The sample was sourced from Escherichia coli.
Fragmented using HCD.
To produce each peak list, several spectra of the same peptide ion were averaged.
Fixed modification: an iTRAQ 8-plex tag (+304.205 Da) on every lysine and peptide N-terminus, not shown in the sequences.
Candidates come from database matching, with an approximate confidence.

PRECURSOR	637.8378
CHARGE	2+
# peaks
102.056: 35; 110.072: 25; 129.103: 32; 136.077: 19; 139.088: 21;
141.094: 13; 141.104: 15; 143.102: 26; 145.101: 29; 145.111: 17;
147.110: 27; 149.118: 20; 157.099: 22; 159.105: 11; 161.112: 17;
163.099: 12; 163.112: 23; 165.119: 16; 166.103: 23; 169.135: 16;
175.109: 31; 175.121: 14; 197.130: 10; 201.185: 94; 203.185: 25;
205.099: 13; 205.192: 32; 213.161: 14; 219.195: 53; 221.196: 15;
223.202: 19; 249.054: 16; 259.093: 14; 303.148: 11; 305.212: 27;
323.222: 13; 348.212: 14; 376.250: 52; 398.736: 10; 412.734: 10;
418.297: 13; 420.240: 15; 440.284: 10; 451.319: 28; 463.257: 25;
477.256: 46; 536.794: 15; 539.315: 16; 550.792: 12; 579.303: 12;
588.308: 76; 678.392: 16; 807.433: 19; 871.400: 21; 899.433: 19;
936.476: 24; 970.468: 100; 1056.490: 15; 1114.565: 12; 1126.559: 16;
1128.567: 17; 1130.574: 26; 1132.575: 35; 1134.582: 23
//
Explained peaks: 376.250: b1, 477.256: b5 2+, 102.056: immonium E, 175.109: y2, 305.212: tag ion, 936.476: b5-NH3, 157.099: y2-H2O, 807.433: b4-NH3, 136.077: immonium Y, 899.433: y7, 539.315: b2, 678.392: b3-NH3, 550.792: b6 2+, 579.303: b7 2+, 412.734: b4 2+
Peptide call: AYREEFGV (prob. 99%)
Modifications: only the fixed ones; Chemical formula: C51[13C]7H87N14[15N]O17; Theoretical neutral mass: 1273.6610 Da; Matched intensity: 24%; Cleavages seen: 6 of 7